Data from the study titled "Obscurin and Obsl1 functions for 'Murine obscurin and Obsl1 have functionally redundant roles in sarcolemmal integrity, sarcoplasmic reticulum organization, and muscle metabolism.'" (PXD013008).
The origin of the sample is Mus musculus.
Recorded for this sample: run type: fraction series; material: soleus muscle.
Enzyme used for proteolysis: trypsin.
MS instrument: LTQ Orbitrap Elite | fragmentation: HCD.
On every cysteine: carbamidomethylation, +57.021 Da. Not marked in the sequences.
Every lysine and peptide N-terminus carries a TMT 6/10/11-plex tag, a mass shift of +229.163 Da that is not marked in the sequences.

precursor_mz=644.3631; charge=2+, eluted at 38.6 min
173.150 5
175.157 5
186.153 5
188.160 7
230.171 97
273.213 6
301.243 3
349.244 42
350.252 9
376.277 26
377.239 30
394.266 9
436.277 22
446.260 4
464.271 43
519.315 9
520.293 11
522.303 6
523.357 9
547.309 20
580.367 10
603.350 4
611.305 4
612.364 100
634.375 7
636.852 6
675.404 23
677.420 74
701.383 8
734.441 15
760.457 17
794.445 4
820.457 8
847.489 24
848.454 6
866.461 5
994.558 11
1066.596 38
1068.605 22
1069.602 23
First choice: FSM[Oxidation]PGFK (0.99)
Mass error: +1.4 ppm
Intensity explained: 68%
Protein's organism: Mus musculus
Precursor neutral mass: 1286.712 Da
Order not fixed by the main ion series: G5-F6
Interpreted peaks: 612.36 precursor-CH4SO++, 230.17 whole tag, 677.42 y4, 464.27 b2, 349.24 a1, 377.24 b1, 376.28 y1, 847.49 y6-CH4SO, 436.28 a2, 547.31 b3-CH4SO, 760.46 y5-CH4SO, 580.37 y3, 701.38 b5-CH4SO, 848.45 b6-CH4SO, 446.26 b2-H2O, 611.31 b3